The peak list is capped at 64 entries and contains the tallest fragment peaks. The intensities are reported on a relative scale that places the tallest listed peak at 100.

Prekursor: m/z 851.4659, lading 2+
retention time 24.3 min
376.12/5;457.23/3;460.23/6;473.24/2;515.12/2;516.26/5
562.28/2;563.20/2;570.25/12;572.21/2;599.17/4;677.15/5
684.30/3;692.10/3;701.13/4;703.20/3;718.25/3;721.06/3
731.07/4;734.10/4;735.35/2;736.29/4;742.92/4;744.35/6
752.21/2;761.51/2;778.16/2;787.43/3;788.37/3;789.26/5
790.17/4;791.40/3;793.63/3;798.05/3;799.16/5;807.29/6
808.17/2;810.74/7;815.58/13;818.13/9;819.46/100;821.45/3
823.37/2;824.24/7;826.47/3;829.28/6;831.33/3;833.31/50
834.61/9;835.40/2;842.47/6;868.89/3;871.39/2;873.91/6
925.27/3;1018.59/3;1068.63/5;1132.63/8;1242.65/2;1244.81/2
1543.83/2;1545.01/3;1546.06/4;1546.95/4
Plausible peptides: {"(tmt)-DDIQK(ac)M(ox)NPPK(tmt)": "very likely, 90%"}
Formula: C68[13C]8H126N16[15N]2O23S | Error: -0.0 ppm | Share of listed intensity explained: 11% | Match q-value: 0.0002 | Precursor neutral mass: 1700.917 Da | Stretches of unproven order: D1-D2, I3-K5
Matched peaks: {"376.12": "y1+", "460.23": "b2+", "473.24": "y2+", "570.25": "y3+", "831.33": "y5+", "871.39": "b5+", "1018.59": "b6+", "1132.63": "b7+", "1242.65": "y8+"}

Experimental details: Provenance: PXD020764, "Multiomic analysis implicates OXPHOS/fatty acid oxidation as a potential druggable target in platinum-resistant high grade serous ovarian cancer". This sample is of Homo sapiens origin. Experimental condition: material: cells; health: high grade serous ovarian cancer; extract: acetyl-lysine peptide enrichment (acetylome); multiplexed conditions: cell line pairs (platinum-sensitive and resistant), carboplatin 8 h, 24 h or vehicle, plus bridge channel. The proteins had been digested by trypsin. Instrument: Orbitrap Fusion (fragmentation by CID). The fragment scans are low resolution (about ±0.5 m/z).